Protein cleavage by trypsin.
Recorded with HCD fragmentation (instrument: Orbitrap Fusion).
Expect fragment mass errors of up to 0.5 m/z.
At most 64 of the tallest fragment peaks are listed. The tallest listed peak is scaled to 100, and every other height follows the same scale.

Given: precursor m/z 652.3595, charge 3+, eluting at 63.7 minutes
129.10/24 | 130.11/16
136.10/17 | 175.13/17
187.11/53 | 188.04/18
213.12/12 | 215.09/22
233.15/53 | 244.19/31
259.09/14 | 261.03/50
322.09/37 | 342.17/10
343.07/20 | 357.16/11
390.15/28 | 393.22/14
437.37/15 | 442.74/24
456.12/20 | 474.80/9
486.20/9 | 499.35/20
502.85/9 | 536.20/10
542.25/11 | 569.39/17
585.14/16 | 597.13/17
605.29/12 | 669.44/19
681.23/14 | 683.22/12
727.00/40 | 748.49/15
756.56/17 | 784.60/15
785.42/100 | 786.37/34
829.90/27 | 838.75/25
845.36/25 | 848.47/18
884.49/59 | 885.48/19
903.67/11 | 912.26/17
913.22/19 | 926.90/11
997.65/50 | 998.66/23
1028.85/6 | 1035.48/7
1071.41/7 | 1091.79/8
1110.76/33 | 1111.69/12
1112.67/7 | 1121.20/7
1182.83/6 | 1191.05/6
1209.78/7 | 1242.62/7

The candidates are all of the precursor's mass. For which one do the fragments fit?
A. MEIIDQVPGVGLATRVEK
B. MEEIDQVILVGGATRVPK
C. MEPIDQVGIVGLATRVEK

Best fit: B

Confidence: almost certain, 99%
Annotated peaks: y8 785.42; y9 884.49; a2 233.15; y10 997.65; b2 261.03; y14²⁺ 727.00; y8 13C 786.37; y11 1110.76; y2 244.19; b3 390.15; b7 845.36; y1-H2O 129.10; y9²⁺ 442.74; y10 13C 998.66; y4 499.35; y13²⁺ or b13-H2O²⁺ 669.44; y9 13C 885.48; y8²⁺ 393.22; y11 13C 1111.69; b11-H2O²⁺ or y12²⁺ 605.29; y17-H2O²⁺ 903.67; b9²⁺ 536.20; y12 1209.78; b9 1071.41